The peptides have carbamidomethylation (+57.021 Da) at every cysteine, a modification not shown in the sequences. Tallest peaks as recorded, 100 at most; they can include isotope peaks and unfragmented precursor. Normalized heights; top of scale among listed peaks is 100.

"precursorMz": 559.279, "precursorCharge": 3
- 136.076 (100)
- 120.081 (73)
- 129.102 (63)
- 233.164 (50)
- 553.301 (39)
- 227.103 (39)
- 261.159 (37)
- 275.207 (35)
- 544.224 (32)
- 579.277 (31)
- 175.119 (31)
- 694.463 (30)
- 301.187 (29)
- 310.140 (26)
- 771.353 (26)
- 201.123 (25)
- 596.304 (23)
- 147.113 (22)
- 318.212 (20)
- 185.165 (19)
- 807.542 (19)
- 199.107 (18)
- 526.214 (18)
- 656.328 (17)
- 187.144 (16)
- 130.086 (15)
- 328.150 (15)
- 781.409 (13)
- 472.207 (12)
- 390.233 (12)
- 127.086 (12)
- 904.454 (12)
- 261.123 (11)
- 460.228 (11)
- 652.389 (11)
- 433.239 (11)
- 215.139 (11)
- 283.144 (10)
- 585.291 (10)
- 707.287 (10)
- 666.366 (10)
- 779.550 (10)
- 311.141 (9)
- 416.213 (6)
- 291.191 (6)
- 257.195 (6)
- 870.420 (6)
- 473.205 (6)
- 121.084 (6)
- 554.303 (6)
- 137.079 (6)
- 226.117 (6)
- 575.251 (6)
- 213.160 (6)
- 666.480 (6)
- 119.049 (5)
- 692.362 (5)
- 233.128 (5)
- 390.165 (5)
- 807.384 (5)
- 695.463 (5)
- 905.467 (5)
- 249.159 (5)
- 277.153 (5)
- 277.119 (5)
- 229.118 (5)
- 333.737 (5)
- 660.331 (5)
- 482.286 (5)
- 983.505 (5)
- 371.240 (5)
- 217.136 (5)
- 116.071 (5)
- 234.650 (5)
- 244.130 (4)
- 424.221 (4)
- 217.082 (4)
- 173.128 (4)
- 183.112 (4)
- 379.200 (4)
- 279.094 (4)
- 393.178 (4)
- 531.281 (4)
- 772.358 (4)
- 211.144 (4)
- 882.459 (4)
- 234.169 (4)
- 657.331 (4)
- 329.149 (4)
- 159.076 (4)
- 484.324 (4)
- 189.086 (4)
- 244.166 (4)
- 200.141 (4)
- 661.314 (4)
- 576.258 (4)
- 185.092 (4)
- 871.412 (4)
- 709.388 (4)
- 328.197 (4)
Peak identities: nothing assigned
Putative IDs: no reliable match
Observed mass: 1674.815 Da

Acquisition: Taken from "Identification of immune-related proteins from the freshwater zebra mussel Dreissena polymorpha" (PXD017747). The sample was obtained from Dreissena polymorpha. Peptides were produced with trypsin as the protease. These spectra were measured on Q Exactive HF.